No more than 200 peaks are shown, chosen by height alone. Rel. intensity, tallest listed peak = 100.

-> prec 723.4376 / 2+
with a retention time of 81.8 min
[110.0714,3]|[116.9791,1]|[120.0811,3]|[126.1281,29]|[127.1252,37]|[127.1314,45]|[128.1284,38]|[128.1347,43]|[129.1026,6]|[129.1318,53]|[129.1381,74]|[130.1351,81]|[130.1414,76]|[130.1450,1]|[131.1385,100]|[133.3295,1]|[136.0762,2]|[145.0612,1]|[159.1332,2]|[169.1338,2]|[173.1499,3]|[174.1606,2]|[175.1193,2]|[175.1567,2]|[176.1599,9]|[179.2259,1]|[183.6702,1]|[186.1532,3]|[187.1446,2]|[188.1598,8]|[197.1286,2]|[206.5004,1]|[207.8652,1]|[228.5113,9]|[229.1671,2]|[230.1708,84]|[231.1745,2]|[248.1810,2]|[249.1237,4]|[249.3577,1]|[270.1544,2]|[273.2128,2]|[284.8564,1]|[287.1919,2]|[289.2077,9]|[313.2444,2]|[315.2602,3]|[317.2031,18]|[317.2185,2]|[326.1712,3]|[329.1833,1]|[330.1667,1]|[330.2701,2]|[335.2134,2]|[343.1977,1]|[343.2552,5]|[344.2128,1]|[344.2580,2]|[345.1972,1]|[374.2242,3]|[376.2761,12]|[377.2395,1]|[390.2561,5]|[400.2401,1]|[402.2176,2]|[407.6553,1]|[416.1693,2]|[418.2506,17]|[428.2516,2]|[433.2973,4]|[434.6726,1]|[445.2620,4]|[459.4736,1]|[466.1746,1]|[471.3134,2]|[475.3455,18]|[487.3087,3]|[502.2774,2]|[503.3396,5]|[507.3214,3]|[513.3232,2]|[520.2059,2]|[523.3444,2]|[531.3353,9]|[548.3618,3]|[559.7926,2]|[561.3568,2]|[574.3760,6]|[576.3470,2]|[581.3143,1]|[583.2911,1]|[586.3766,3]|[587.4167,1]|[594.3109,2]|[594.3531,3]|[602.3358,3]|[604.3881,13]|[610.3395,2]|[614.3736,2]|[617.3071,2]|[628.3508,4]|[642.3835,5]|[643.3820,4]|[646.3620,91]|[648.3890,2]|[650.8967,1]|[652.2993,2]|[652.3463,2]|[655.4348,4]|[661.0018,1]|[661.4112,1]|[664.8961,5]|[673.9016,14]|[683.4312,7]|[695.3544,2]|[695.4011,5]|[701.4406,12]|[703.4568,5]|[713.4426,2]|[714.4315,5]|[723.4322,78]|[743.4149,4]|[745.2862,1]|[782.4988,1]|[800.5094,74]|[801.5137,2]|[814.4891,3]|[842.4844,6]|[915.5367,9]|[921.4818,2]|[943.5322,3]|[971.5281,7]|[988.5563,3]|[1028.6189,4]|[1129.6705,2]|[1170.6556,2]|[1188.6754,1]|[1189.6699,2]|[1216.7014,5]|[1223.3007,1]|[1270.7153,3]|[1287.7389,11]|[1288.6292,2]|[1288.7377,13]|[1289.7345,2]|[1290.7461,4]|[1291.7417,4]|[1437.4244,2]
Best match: (tmt)-STLDPVEK(tmt)V
Assignment confidence: confident, 99%
Matched intensity: 79%; Bond coverage: 8 of 8; Order not fixed by the main ion series: none
Annotation: 475.3455 y2 +K(tmt)V, 604.3881 y3 +E, 703.4568 y4 +V, 800.5094 y5 +P, 915.5367 y6 +D, 1028.6189 y7 +L, 1129.6705 y8 +T, 317.2031 b1 +(tmt)-S, 418.2506 b2 +T, 531.3353 b3 +L, 646.3620 b4 +D, 743.4149 b5 +P, 842.4844 b6 +V, 971.5281 b7 +E, 664.8961 b8++ +K(tmt), 586.3766 y3-H2O, 782.4988 y5-H2O, 400.2401 b2-H2O, 513.3232 b3-H2O, 628.3508 b4-H2O, 289.2077 a1, 390.2561 a2, 503.3396 a3, 814.4891 a6, 943.5322 a7, 714.4315 precursor-H2O++, 723.4322 precursor++, 169.1338 internal PV-CO, 197.1286 internal PV, 326.1712 internal LDP, 330.1667 internal TLD, 487.3087 internal EK(tmt), 683.4312 internal PVEK(tmt), 230.1708 intact tag, 126.1281 reporter ion, 127.1252 reporter ion, 127.1314 reporter ion, 128.1284 reporter ion, 128.1347 reporter ion, 129.1318 reporter ion, 129.1381 reporter ion, 130.1351 reporter ion, 130.1414 reporter ion, 130.1450 reporter ion, 131.1385 reporter ion, 231.1745 intact tag isotope, 801.5137 y5 isotope

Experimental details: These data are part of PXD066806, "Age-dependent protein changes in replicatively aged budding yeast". Sample origin: Saccharomyces cerevisiae. Experimental condition: strain: BY4743 (diploid); material: isolated nuclei. Proteolysis was carried out with trypsin. Acquisition instrument: Q Exactive.